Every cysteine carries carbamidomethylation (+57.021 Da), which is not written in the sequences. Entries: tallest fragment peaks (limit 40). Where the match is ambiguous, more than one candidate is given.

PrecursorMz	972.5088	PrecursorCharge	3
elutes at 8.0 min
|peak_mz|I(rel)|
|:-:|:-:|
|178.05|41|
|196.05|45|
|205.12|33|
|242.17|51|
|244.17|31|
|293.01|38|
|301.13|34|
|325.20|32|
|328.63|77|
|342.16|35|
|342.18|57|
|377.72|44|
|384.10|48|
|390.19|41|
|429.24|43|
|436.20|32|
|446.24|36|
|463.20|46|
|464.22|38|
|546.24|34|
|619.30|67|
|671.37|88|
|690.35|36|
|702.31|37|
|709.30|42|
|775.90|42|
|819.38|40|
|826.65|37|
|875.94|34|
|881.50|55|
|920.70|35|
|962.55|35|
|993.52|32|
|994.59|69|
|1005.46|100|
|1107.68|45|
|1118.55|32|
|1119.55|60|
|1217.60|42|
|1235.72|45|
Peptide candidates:
  KIDLSNPLLLQYNWVIWEQVSDNK | 0.90
PTMs: none | Calculated monoisotopic mass: 2914.5229 Da | Matched intensity: 31%
Identified fragments:
| m/z | ion |
|---|---|
| 1005.46 | y8 |
| 671.37 | b6 |
| 994.59 | b9 |
| 881.50 | b8 |
| 1107.68 | b10 |
| 1235.72 | b11 |
| 1217.60 | y10 |
| 819.38 | y7 |
| 690.35 | y6 |
| 1118.55 | y9 |

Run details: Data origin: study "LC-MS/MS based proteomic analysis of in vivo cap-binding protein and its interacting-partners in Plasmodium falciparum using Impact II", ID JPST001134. Material from Plasmodium falciparum 3D7 was analysed. Sample details: strain: 3D7. Proteolysis: trypsin. The instrument in this experiment was impact II.